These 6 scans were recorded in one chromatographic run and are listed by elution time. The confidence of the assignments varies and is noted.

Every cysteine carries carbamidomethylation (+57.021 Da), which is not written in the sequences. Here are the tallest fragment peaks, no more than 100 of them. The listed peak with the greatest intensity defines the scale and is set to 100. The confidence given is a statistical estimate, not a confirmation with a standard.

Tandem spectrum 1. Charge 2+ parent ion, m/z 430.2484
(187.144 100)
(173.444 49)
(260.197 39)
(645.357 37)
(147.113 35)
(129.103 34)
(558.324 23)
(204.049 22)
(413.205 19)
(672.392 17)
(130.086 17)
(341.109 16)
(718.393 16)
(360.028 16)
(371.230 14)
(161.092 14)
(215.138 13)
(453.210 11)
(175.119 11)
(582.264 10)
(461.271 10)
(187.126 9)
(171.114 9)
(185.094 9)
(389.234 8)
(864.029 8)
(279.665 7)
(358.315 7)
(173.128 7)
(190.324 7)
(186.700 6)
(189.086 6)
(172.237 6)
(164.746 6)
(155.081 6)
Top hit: TLSPSNLK (confidence 98%)
Calculated monoisotopic mass: 858.4811 Da | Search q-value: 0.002
Fragment assignments: y1 +K 147.113, y2 +L 260.197, y4 +SN 461.271, y5 +P 558.324, y5++ 279.665, y6 +S 645.357, b2 +TL 215.138, y1-H2O 129.103, y1-NH3 130.086, a2 187.144, internal SP 185.094

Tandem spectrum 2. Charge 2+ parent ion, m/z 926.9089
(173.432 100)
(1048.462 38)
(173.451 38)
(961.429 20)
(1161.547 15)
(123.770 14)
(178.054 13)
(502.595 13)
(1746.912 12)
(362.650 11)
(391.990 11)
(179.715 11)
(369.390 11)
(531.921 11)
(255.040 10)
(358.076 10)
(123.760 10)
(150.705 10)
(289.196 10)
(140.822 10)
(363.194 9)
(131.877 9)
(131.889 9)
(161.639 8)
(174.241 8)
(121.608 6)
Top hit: GFPTECISGNMNQNQR (confidence 60%) or something else (confidence 40%)
Fragment assignments: y8 961.429, y9 +S 1048.462, y10 +I 1161.547

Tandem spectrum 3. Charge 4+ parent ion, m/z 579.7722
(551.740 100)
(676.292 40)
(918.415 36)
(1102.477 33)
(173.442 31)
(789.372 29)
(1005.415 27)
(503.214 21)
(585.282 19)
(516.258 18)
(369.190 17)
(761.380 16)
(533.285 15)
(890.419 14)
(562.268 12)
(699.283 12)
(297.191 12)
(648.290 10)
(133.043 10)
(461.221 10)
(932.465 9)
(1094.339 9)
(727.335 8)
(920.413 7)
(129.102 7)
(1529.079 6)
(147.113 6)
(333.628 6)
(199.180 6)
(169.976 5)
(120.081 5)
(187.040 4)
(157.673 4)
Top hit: no peptide assigned

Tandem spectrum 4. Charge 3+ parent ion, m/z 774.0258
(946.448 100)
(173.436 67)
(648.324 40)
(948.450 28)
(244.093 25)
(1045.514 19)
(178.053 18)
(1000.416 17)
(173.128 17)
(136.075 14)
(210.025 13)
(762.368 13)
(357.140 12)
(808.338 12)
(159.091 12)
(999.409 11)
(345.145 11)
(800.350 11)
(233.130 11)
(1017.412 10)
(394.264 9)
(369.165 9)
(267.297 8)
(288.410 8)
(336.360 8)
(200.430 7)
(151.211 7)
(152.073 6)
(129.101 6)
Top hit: NETPSGDSQTLMIPSNPCLMK (confidence 90%)
Calculated monoisotopic mass: 2319.0545 Da | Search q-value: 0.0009
Fragment assignments: y5 648.324, y6 +N 762.368, y8 +PS 946.448, b2 +NE 244.093, b3 +T 345.145, b10 1017.412, y1-H2O 129.101, b10-H2O 999.409, internal PSGD 357.140

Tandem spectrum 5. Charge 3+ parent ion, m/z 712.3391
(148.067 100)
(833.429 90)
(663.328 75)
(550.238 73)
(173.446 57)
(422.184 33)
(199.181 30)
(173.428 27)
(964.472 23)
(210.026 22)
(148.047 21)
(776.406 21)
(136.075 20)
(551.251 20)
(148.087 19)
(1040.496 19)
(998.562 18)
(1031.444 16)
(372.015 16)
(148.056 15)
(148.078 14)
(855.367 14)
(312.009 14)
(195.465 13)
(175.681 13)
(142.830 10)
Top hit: LIYDKYDEMMGLLQSCR (confidence 90%)
Calculated monoisotopic mass: 2133.9897 Da | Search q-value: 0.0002
Fragment assignments: y3 +SCR 422.184, y4 +Q 550.238, y5 +L 663.328, y6 +L 776.406, y7 +G 833.429, y8 +M 964.472, b8 1040.496, a2 199.181, imm Y 136.075

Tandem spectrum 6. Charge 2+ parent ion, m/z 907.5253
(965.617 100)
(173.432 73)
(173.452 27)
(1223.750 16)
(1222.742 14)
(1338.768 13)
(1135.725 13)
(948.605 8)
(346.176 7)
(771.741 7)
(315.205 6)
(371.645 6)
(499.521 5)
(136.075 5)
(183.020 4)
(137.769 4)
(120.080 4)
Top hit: YSLLDSGLPPLLGVLTR (confidence 60%) or something else (confidence 40%)
Fragment assignments: y9 965.617, y11 +GL 1135.725, y12 +S 1222.742, y9-NH3 948.605, b3-H2O 346.176, imm Y 136.075, y12 isotope 1223.750

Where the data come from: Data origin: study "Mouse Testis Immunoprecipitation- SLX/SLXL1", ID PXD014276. The specimen is from Mus musculus. Conditions of this sample: material: testis lysate; treatment: SLX/SLXL1 antibody immunoprecipitation. Proteins were digested with trypsin. Frag. method: HCD.